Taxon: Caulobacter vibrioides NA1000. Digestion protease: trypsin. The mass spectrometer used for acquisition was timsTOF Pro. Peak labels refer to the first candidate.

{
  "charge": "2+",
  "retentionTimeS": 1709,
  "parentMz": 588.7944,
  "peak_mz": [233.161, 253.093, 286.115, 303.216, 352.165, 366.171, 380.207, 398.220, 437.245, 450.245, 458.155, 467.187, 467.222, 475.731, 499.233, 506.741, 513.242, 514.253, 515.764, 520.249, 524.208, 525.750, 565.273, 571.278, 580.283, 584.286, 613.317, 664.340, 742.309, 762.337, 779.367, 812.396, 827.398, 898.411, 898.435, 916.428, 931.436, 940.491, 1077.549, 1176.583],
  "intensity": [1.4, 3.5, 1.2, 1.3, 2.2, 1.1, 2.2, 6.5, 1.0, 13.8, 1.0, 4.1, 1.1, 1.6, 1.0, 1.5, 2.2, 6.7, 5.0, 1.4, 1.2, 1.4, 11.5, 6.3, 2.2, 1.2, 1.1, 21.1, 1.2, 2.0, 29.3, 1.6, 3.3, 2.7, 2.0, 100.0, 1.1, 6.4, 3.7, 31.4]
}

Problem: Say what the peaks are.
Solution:
450.25,y(4)
565.27,y(5) +D
664.34,y(6) +V
779.37,y(7) +D
916.43,y(8) +H
398.22,b(3) +FIH
513.24,b(4) +D
931.44,b(8)
762.34,y(7)-NH3
898.41,y(8)-H2O
506.74,y(9)-NH3²⁺
380.21,b(3)-H2O
580.28,precursor-NH3²⁺
1176.58,precursor
253.09,int. HD
467.19,int. HDVD

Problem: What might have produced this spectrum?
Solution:
1. FIHDVDGFAR [almost certain]

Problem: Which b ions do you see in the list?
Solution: b3, b4 and b8.

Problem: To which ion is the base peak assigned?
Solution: m/z: 916.428 | Ion: y(8) | Description: the last 8 residues (HDVDGFAR), charge 1+

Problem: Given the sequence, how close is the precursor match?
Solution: The theoretical value, m/z 588.7935, yields a relative error of +1.6 ppm.